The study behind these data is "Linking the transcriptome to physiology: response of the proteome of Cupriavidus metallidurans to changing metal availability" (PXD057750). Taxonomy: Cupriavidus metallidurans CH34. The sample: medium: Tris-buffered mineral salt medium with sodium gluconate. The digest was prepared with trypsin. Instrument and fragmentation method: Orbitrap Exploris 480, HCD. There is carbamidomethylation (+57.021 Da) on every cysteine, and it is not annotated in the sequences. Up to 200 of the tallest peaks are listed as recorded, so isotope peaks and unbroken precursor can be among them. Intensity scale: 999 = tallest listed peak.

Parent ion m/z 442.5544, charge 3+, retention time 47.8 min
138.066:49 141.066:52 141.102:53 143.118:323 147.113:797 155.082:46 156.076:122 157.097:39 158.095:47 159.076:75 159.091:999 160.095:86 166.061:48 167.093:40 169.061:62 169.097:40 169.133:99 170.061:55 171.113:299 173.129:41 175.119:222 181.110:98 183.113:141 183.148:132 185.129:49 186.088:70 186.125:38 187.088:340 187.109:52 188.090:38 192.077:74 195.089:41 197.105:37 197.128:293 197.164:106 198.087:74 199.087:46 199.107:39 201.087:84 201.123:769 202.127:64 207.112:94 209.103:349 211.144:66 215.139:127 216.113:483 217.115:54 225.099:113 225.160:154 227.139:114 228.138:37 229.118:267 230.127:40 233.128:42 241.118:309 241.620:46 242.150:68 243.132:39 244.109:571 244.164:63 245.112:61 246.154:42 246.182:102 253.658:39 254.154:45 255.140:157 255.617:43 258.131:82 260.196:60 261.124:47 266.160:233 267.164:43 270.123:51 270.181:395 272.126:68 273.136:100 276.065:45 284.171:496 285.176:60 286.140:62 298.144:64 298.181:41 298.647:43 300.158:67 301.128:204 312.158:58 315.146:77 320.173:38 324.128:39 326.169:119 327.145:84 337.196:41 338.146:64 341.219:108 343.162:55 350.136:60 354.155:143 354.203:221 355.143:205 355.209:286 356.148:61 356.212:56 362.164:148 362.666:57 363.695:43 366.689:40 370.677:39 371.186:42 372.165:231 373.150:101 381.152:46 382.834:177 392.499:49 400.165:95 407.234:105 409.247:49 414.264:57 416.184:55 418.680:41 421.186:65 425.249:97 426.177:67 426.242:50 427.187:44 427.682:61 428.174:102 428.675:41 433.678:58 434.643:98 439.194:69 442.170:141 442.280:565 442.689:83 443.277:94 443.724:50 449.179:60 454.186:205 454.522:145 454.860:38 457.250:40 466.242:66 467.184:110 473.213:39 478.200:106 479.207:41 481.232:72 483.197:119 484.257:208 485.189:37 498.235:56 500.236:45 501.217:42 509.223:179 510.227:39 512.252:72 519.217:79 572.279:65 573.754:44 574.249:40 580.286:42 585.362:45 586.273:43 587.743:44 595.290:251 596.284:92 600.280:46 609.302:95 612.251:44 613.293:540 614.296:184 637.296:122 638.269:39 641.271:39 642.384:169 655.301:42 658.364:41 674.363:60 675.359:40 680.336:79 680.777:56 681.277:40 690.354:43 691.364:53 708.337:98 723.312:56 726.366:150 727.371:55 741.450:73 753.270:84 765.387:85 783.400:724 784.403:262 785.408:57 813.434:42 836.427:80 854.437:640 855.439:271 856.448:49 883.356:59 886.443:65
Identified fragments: y1+ +K at 147.113 | y2+ +H at 284.171 | y3+ +A at 355.209 | y5+ +EE at 613.293 | y6++ +I at 363.695 | y7+ +G at 783.400 | y8+ +A at 854.437 | b2+ +VE at 229.118 | b3+ +G at 286.140 | b6+ +WAG at 600.280 | y2-H2O+ at 266.160 | y3-H2O+ at 337.196 | y4-H2O+ at 466.242 | y5-H2O++ at 298.144 | y7-H2O+ at 765.387 | y8-H2O+ at 836.427 | y9-NH3++ at 512.252 | a2+ at 201.123 | a6+ at 572.279 | AGI internal at 242.150 | GIE internal at 300.158 | GWA internal at 315.146 | EAH internal at 338.146 | GWAG internal at 372.165 | EGW internal at 373.150 | immonium W at 159.091 | immonium W isotope at 160.095 | a2+ isotope at 202.127 | y2-H2O+ isotope at 267.164 | y2+ isotope at 285.176 | y5-H2O++ isotope at 298.647 | y3+ isotope at 356.212 | y5+ isotope at 614.296 | y7+ isotope at 784.403 | y7+ 2nd isotope at 785.408 | y8+ isotope at 855.439 | y8+ 2nd isotope at 856.448
Candidates: {"VEGWAGIEEAHK": "99%"}
Molecular formula: C59H88N16O19
Matched intensity: 34%
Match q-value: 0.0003
Species: Cupriavidus metallidurans
Residues the ladder does not order: V1-E2